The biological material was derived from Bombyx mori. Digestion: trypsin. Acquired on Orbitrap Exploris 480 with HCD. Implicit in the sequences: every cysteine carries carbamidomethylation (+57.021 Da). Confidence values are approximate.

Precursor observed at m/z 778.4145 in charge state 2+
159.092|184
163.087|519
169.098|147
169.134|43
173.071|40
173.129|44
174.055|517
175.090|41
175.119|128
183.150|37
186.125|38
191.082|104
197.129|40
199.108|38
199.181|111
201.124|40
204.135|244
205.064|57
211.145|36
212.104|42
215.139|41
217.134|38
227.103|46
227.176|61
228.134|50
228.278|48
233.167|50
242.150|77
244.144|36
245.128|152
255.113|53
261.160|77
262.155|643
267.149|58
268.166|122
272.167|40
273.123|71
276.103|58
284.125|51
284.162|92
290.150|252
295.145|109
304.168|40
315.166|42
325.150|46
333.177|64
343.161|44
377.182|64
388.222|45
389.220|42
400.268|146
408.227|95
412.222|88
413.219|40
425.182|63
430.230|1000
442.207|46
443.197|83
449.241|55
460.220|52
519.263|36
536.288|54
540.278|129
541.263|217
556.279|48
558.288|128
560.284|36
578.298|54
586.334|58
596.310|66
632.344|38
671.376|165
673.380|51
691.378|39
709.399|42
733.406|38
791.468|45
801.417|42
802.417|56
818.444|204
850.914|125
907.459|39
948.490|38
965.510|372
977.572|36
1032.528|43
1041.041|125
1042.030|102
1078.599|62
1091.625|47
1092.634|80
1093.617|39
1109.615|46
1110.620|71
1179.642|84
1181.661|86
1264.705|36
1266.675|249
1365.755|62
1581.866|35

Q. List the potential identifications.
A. W[Trp->Kynurenin]VSTIFFLQPEGK
Posterior probability: 90%

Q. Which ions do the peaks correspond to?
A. 159.09 is imm. W, 163.09 is a1, 186.13 is y2-H2O, 197.13 is TI-H2O internal, 199.11 is PE-CO internal, 204.14 is y2, 215.14 is TI internal, 227.10 is PE internal, 233.17 is IF-CO internal, 242.15 is LQ internal, 261.16 is IF internal, 262.16 is a2, 267.15 is FF-CO internal, 284.13 is PEG internal, 290.15 is b2, 295.15 is FF internal, 315.17 is y3-H2O, 333.18 is y3, 377.18 is b3, 389.22 is FLQ internal, 408.23 is IFF internal, 412.22 is y4-H2O, 430.23 is y4, 449.24 is STIF internal, 460.22 is b4-H2O, 536.29 is FFLQ internal, 540.28 is y5-H2O, 541.26 is y5-NH3, 558.29 is y5, 671.38 is y6, 801.42 is y7-NH3, 818.44 is y7, 948.49 is y8-NH3, 965.51 is y8, 1078.60 is y9, 1179.64 is y10, 1266.68 is y11, 1365.76 is y12

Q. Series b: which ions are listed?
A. b2 and b3.

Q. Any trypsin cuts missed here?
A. Count: 0.

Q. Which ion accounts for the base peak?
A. m/z 430.230 is due to y4, that is, the last 4 residues (PEGK), charge 1+.

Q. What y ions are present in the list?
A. y2, y3, y4, y5, y6, y7, y8, y9, y10, y11 and y12.